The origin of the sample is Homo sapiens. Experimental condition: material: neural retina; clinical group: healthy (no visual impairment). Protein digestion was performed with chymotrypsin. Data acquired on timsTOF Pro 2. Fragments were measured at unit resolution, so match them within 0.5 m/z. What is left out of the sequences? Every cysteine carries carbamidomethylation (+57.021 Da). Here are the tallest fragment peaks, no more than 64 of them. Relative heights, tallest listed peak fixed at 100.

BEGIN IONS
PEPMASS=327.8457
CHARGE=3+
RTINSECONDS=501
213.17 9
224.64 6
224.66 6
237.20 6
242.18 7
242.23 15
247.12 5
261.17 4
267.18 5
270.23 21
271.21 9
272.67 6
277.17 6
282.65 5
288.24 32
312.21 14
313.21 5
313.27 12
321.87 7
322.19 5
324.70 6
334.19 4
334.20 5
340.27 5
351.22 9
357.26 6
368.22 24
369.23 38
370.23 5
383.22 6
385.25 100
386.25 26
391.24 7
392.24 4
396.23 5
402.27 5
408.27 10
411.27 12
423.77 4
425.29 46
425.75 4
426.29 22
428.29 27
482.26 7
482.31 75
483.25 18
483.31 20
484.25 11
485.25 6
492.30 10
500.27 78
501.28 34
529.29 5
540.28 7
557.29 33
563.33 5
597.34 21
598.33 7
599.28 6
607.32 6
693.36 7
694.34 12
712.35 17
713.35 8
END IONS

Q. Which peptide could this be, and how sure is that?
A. RIDDGHRL
How sure: 98%

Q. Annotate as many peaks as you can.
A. b3 = 385.25 | b4 = 500.27 | y4 = 482.31 | y3 = 425.29 | b4 isotope = 501.28 | b5 = 557.29 | y2 = 288.24 | b3 isotope = 386.25 | b3-NH3 = 368.22 | y5 = 597.34 | b2 or y2-H2O = 270.23 | y4 isotope = 483.25 | y6 = 712.35 | b6 = 694.34 | y3-NH3 = 408.27 | y3++ = 213.17 | y6 isotope = 713.35 | y5 isotope = 598.33 | b7++ = 425.75

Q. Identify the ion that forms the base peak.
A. That peak, m/z 385.25, is b3: the first 3 residues (RID), charge 1+.